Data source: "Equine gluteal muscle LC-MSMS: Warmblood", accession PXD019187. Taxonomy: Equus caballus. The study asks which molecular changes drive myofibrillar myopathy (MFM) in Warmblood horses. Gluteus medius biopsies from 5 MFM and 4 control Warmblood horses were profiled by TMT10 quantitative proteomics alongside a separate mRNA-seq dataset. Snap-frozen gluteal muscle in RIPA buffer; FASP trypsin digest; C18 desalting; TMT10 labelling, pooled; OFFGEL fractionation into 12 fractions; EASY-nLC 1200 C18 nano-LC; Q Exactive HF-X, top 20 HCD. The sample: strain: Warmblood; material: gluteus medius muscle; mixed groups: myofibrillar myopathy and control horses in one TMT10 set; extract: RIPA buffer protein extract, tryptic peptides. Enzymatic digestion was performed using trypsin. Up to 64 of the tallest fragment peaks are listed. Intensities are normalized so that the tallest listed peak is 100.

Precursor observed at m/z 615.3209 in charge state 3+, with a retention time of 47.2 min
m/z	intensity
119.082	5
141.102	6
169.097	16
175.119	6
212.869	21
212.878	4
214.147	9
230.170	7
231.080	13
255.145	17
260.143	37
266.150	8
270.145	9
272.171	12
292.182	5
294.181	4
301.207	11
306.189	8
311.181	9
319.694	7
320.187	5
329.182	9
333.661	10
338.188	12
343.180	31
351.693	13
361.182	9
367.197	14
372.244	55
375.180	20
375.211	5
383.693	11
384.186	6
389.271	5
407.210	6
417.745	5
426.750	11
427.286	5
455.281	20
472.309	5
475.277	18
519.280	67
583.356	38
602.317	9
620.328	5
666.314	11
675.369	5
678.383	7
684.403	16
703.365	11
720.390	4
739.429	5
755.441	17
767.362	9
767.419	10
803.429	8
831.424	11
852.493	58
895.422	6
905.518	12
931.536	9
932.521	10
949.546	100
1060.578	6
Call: [+229.1629]-AAM[+15.9949]M[+15.9949]TQPPATPTLPR
How sure: 99%
Modifications: a TMT 6/10/11-plex tag on the N-terminus, oxidation on M3 and oxidation on M4; Mass error: -6.8 ppm; Matched intensity: 65%; Protein match: Ryanodine receptor 1 (RYR1, A0A3Q2ID92); Location: 1396-1410; Species: Equus caballus; Precursor neutral mass: 1842.941 Da; Order not shown by the fragments: P11-L13
Peak identities:
119.082	5	?
141.102	6	int(PA-CO)
169.097	16	int(PA)
175.119	6	y1
212.869	21	?
212.878	4	?
214.147	9	?
230.170	7	tag ion
231.080	13	?
255.145	17	y2-NH3
260.143	37	?
266.150	8	int(PPA)
270.145	9	int(PAT)
272.171	12	y2
292.182	5	y5 2+
294.181	4	?
301.207	11	b1
306.189	8	?
311.181	9	?
319.694	7	?
320.187	5	?
329.182	9	?
333.661	10	?
338.188	12	?
343.180	31	?
351.693	13	?
361.182	9	?
367.197	14	int(PPAT)
372.244	55	b2
375.180	20	?
375.211	5	?
383.693	11	?
384.186	6	?
389.271	5	?
407.210	6	?
417.745	5	y8-H2O 2+
426.750	11	y8 2+
427.286	5	?
455.281	20	b3-CH4SO
472.309	5	?
475.277	18	y9 2+
519.280	67	b3
583.356	38	y5
602.317	9	b4-CH4SO
620.328	5	?
666.314	11	b4
675.369	5	?
678.383	7	?
684.403	16	y6
703.365	11	b5-CH4SO
720.390	4	?
739.429	5	?
755.441	17	y7
767.362	9	b5
767.419	10	?
803.429	8	?
831.424	11	b6-CH4SO
852.493	58	y8
895.422	6	b6
905.518	12	?
931.536	9	y9-H2O
932.521	10	y9-NH3
949.546	100	y9
1060.578	6	y10-NH3